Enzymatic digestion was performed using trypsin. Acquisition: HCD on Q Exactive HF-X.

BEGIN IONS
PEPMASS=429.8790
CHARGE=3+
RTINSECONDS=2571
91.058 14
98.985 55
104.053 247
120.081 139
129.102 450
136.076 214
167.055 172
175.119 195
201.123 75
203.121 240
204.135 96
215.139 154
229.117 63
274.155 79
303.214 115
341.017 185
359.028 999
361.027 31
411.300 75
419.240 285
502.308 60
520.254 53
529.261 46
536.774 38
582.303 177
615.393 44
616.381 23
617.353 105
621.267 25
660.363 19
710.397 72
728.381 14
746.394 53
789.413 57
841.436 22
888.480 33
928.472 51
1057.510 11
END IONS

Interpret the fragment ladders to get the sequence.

For the precursor at m/z 429.8790 in charge state 3+, the neutral mass is 1286.615 Da.

From a start of water plus a proton (19.018), the y ions read from the C-terminal end:
y1 175.119: +156.101 = R
y3 419.240: +244.121 = tentatively F + P, or L/I + M, order unknown
y4 582.303: +163.063 = Y
y5 710.397: +128.094 = K
y6 841.436: +131.039 = M
y7 928.472: +87.036 = S
y8 1057.510: +129.038 = E
Step from the final y ion to the whole peptide (MH+): 230.11 = tentatively M + V, order unknown

The steps fix (230.11 Da)ESMKY(244.121 Da)R, where a mass stands for residues that they leave open.

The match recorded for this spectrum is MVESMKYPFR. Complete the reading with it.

Gap 230.11 -> MV (230.109)
Gap 244.121 -> PF (244.121)
Its calculated mass is 1286.615 Da, and the precursor gives 1286.615.

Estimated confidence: high
Peak identities:
104.053	imm M
120.081	imm F
136.076	imm Y
175.119	y1
203.121	a2
419.240	y3
520.254	y8-H2O++
529.261	y8++
582.303	y4
710.397	y5
841.436	y6
928.472	y7
1057.510	y8